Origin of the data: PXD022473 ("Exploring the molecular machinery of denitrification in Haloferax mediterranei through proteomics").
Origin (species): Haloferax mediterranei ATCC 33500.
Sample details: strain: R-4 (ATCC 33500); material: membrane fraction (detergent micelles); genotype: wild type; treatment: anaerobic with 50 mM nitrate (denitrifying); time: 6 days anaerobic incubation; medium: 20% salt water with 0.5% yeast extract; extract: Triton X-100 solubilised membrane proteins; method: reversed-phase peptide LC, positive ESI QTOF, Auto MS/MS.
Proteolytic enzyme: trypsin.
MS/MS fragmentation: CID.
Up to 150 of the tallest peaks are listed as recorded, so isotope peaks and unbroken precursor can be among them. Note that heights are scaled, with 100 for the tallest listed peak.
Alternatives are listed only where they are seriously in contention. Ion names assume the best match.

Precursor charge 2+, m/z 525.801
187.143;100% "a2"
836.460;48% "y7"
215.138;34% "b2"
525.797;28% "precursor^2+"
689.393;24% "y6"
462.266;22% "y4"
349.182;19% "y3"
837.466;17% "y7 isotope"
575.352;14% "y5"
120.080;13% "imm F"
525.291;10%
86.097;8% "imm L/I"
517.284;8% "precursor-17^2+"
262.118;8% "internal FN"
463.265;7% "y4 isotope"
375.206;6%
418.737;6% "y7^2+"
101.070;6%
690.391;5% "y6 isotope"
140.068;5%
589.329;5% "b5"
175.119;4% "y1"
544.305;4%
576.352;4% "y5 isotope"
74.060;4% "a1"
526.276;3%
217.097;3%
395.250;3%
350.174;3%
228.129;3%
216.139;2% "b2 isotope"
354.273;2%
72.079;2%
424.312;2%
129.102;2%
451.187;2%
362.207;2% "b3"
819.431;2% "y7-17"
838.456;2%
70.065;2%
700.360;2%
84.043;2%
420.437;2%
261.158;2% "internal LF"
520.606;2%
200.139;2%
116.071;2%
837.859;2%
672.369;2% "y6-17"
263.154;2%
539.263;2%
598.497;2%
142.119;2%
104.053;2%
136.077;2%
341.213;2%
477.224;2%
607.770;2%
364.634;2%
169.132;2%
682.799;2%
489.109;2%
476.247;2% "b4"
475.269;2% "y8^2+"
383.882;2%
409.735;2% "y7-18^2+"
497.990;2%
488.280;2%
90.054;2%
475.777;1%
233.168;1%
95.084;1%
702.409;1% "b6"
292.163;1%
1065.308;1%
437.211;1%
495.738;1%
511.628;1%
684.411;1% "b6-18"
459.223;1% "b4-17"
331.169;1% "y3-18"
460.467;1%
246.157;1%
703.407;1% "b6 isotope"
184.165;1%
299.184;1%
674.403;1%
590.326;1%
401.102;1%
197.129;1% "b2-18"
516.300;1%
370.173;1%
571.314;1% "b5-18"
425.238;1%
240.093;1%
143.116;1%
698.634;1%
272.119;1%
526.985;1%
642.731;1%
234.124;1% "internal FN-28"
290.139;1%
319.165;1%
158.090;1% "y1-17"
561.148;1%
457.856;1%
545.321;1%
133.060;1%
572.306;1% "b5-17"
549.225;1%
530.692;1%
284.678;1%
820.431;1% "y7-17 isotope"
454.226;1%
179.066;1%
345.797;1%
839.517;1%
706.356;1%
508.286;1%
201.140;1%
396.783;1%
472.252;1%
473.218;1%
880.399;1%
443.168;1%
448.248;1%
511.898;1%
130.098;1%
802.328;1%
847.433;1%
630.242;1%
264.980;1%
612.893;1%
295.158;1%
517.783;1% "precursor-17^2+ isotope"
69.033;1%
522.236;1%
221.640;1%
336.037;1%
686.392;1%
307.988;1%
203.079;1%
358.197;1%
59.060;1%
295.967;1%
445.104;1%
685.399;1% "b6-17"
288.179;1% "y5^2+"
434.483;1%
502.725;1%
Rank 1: TLFNLISSR
Confidence: near certain
Chemical formula: C47H79N13O14
Bond coverage: 7 of 8
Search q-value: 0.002
Source protein: Alpha/beta hydrolase (mhpC, I3R2R5)
Protein positions: 182-190
Measured neutral mass: 1049.587 Da